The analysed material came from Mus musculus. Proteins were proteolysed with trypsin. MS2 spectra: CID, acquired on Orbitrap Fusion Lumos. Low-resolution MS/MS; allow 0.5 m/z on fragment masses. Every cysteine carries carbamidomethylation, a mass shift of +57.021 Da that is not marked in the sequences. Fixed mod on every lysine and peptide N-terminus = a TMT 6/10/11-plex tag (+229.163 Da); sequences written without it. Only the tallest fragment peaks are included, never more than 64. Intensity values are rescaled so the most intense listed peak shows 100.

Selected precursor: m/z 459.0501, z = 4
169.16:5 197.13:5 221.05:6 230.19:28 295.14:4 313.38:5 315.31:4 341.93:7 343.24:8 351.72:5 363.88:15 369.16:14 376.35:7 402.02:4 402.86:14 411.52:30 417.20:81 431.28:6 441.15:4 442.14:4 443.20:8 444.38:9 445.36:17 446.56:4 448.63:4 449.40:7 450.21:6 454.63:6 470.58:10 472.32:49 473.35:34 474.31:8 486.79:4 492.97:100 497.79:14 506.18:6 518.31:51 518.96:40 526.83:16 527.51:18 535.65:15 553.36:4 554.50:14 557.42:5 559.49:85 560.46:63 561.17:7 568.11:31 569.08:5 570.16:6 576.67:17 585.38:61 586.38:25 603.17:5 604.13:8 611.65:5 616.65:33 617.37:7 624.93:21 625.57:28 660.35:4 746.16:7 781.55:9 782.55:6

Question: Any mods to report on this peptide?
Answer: Negative.

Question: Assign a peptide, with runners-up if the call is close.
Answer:
1. IEIPVIGRPRPK (99%)

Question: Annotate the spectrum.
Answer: 343.24: b1 | 363.88: y4(2+) | 376.35: y1 | 417.20: y9(3+) | 444.38: a2 | 470.58: y6(2+) | 472.32: b2 | 497.79: y11(3+) | 526.83: y7(2+) | 554.50: b8(2+) | 557.42: a3 | 576.67: y8(2+) | 585.38: b3 | 586.38: b3 13C | 624.93: y9(2+) | 746.16: y11(2+) | 781.55: b5 | 782.55: b5 13C

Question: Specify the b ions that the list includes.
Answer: b1, b2, b3, b5 and b8.

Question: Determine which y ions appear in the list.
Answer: y1, y4, y6, y7, y8, y9 and y11.

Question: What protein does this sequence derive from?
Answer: Titin (Ttn, A2ASS6), residues 26120 to 26131.

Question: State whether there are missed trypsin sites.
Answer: Count: 0.